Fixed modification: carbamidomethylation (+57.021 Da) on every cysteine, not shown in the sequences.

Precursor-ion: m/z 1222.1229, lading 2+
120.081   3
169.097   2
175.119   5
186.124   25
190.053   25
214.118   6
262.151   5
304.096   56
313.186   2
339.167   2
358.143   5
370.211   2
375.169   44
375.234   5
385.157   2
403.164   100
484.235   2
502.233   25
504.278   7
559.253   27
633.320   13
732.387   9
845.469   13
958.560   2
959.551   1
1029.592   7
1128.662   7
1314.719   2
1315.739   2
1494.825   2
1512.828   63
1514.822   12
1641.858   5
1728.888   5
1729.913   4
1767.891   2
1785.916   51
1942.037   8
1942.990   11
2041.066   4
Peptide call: (ac)-M(ox)NVVGVGSEPTGEVALLVEELSR
Confidence: almost certain
Also possible: -
Modified residues: acetylation on the N-terminus and oxidation on M1
Molecular formula: C104H175N27O38S
Monoisotopic mass: 2442.2312 Da
Matched intensity: 91%
Backbone bonds with an ion: 20 of 22
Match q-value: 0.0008
Observed mass: 2442.231 Da
Fragment matches: 175.12 (y1), 186.12 (NV-CO internal), 190.05 (b1), 214.12 (NV internal), 262.15 (y2), 304.10 (b2), 313.19 (NVV internal), 339.17 (b3-CH4SO), 370.21 (NVVG internal), 375.17 (a3), 375.23 (y3), 385.16 (b3-H2O), 403.16 (b3), 502.23 (b4), 504.28 (y4), 559.25 (b5), 633.32 (y5), 732.39 (y6), 845.47 (y7), 958.56 (y8), 1029.59 (y9), 1128.66 (y10), 1314.72 (y12), 1494.83 (y14-H2O), 1512.83 (y14), 1641.86 (y15), 1728.89 (y16), 1785.92 (y17), 2041.07 (y20)

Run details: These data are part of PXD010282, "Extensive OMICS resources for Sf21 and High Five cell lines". Species listed for the study: Spodoptera frugiperda and Trichoplusia ni. The sample: strain: Sf21; material: cells; extract: tryptic peptides, high pH reversed-phase prefractionated; method: MaxQuant Andromeda peak list, HCD FTMS. For digestion, trypsin was used. These are deconvoluted peaks, so an ion of higher charge, the precursor included, can appear at its 1+ m/z.